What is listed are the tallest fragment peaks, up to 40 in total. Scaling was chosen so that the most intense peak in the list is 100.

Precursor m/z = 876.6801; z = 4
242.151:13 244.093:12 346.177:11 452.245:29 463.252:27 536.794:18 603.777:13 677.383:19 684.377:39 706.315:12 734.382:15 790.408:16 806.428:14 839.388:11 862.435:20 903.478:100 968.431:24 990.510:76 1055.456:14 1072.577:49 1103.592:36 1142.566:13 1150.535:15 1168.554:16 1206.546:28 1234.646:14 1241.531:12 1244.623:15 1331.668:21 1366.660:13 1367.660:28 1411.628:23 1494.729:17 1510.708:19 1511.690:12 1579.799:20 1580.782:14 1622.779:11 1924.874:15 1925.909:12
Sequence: no reliable match

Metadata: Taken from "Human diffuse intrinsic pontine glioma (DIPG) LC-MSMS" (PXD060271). The sample was taken from Homo sapiens. Sample conditions: material: cells; extract: anti-Flag immunoprecipitation. The sample was digested using trypsin. Fragmentation was carried out by HCD, with Q Exactive HF as the instrument.